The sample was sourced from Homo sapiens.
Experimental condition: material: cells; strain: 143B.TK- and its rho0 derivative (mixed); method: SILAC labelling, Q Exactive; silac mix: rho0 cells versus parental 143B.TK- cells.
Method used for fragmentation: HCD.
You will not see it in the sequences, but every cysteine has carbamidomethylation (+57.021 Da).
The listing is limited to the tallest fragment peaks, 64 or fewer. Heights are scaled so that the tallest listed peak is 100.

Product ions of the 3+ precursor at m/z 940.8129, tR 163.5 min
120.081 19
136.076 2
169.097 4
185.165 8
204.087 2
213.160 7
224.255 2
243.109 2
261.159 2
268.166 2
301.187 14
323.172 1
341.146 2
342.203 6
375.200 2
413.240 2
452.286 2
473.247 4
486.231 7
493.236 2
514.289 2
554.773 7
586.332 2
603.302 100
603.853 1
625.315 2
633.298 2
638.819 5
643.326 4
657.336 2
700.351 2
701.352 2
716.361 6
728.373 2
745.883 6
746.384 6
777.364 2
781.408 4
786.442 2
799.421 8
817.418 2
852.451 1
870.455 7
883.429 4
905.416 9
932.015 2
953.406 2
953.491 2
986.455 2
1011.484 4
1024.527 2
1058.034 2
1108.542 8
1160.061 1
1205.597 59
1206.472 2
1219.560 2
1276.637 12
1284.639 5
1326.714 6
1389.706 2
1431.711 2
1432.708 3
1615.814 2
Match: IVEATEGVATAGGQFLAPPGAYYQQPGK (prob. 0.99)
Monoisotopic mass: 2819.4130 Da; Precursor mass error: +1.4 ppm; Bonds covered: 16 of 27; From protein: 4-hydroxyphenylpyruvate dioxygenase-like protein (HPDL, Q96IR7); Location: 266-293; Protein's organism: Homo sapiens; Neutral mass: 2819.417 Da
Annotation: y11 2+ (603.30); y11 (1205.60); F immonium (120.08); y3 (301.19); y12 (1276.64); y10 (1108.54); a2 (185.17); b8 (799.42); b2 (213.16); b9 (870.46); int. PPGAY (486.23); y10 2+ (554.77); b3 (342.20); b14 (1284.64); y12 2+ (638.82); y9 (1011.48); int. AP (169.10); b8-H2O (781.41); b6 (643.33); y7 (883.43); y13 (1389.71); int. FL (261.16); b11-H2O (1024.53); int. GGQ (243.11); Y immonium (136.08); b15 (1431.71); b6-H2O (625.32); b17 (1615.81); b5 (514.29); b10-H2O (953.49); b4 (413.24); b7 (700.35); b9-H2O (852.45); int. APPG (323.17)